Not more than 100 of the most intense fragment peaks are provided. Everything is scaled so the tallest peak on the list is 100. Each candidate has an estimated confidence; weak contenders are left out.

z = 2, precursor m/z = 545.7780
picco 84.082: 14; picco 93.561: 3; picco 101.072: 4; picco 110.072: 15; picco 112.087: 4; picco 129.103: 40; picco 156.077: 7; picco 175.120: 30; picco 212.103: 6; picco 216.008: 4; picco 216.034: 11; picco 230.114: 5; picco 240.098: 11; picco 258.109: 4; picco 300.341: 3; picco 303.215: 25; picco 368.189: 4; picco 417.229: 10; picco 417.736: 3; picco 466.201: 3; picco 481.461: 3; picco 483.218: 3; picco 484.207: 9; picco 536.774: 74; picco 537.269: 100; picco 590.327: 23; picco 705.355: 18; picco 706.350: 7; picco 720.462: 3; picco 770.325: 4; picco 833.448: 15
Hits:
1. QEKDGTEKR [99%]
Calculated monoisotopic mass: 1089.5415 Da | Share of listed intensity explained: 76% | Backbone bonds with an ion: 5 of 8 | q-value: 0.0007 | Neutral mass: 1089.541 Da
Interpreted peaks: imm(K-NH3) 84.082; a1 101.072; imm(R-NH3) 112.087; y1 175.120; a2 230.114; b2-H2O 240.098; b2 258.109; y2 303.215; b3-H2O 368.189; y7 2+ 417.229; b4-H2O 483.218; b4-NH3 484.207; parent-H2O 2+ 536.774; parent-NH3 2+ 537.269; y5 590.327; y6 705.355; y7 833.448

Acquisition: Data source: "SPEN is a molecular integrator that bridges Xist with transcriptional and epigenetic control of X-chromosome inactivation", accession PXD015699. Sample species: Mus musculus. Experimental condition: material: nuclear extract; extract: GFP-trap immunoprecipitate. Peptides were generated by digestion with trypsin. For these measurements the instrument was Q Exactive HF-X and fragmentation was done by HCD.